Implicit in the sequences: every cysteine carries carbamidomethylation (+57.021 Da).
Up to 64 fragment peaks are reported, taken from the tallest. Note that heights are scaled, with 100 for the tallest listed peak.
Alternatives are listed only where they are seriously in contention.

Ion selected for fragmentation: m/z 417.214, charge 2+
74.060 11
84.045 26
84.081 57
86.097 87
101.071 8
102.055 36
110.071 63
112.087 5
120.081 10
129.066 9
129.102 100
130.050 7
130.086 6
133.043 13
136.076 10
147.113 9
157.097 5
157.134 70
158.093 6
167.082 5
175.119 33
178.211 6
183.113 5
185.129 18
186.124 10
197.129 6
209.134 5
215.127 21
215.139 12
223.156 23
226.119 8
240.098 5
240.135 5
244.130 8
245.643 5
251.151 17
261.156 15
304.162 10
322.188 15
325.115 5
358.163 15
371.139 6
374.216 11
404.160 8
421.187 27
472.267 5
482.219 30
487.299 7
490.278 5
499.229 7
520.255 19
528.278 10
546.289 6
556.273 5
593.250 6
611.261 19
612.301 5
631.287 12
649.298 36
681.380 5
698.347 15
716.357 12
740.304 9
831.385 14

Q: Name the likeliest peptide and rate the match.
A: ALEVCNK, probability 0.99

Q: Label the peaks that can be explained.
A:
- 84.045: imm E-18
- 84.081: imm K-17
- 86.097: imm L/I
- 102.055: imm E
- 129.102: y1-18
- 130.086: y1-17
- 133.043: imm C(cam)
- 147.113: y1
- 157.134: a2
- 185.129: b2
- 244.130: y2-17
- 261.156: y2
- 404.160: y3-17
- 421.187: y3
- 520.255: y4
- 631.287: y5-18
- 649.298: y5

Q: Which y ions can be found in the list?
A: y1, y2, y3, y4 and y5.

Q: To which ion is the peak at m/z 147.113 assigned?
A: It is y1 at m/z 147.113: the last residue (K), charge 1+.

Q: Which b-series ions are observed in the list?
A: b2.